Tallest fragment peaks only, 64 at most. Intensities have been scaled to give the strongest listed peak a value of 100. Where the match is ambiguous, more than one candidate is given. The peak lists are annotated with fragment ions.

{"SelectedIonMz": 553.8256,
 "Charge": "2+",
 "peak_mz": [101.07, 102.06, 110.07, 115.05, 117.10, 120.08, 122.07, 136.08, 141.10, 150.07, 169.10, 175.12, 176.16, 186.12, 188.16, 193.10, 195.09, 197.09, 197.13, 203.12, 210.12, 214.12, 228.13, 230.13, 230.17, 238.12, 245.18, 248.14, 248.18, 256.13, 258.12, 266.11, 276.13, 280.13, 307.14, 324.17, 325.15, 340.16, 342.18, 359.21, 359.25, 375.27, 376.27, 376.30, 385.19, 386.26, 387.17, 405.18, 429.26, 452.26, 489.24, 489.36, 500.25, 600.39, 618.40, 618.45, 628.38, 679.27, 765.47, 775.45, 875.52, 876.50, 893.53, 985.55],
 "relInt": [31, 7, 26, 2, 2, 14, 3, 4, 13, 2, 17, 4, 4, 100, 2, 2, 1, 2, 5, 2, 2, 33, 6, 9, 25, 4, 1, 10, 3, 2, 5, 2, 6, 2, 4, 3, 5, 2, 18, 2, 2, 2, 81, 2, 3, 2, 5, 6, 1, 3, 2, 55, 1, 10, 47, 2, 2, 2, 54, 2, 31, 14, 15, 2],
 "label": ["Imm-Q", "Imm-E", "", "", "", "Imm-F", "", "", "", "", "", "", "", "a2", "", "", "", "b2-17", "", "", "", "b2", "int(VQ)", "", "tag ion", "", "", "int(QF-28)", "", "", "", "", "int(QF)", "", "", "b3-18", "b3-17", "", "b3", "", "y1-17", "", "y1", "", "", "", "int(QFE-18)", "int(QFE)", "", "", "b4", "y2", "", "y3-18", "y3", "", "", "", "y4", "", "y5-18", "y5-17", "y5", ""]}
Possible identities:
- NVQFELK[TMT6plex] - 40%
- NVQFLEK[TMT6plex] - 35%
- anything else - 25%
The peaks leave doubt about the order of one residue pair.
Measured neutral mass: 1105.637 Da

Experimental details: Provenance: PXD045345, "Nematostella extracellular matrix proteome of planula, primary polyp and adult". The biological material was derived from Nematostella vectensis. Recorded for this sample: material: decellularized mesoglea (extracellular matrix). Peptides were produced with trypsin as the protease. Mass spectrometer: Q Exactive.